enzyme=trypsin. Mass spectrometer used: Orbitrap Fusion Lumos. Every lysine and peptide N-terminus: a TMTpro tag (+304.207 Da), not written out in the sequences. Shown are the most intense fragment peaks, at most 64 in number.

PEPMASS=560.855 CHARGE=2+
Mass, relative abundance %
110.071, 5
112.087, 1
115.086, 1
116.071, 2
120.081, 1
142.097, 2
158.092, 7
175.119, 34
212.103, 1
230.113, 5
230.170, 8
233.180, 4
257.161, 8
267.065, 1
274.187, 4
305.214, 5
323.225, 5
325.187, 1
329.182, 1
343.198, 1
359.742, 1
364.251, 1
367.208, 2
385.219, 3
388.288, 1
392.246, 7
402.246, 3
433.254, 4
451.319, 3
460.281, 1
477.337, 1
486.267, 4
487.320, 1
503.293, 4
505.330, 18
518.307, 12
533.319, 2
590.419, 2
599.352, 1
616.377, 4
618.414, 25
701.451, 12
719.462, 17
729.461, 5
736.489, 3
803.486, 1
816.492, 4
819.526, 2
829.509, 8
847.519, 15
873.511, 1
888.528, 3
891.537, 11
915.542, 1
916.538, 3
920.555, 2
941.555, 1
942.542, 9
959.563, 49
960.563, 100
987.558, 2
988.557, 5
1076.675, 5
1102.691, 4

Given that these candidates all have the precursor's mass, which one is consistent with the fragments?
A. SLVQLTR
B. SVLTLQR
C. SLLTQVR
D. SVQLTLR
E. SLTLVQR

SLLTQVR, option C.

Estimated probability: 99%
Annotated peaks:
* 112.087 = immonium R-NH3
* 158.092 = y1-NH3
* 175.119 = y1
* 257.161 = y2-NH3
* 274.187 = y2
* 305.214 = cleaved tag
* 325.187 = int. LTQ-H2O
* 329.182 = int. TQV
* 343.198 = int. LTQ
* 364.251 = a1
* 385.219 = y3-NH3
* 392.246 = b1
* 402.246 = y3
* 477.337 = a2
* 486.267 = y4-NH3
* 487.320 = b2-H2O
* 503.293 = y4
* 505.330 = b2
* 590.419 = a3
* 599.352 = y5-NH3
* 616.377 = y5
* 618.414 = b3
* 701.451 = b4-H2O
* 719.462 = b4
* 729.461 = y6
* 819.526 = a5
* 829.509 = b5-H2O
* 847.519 = b5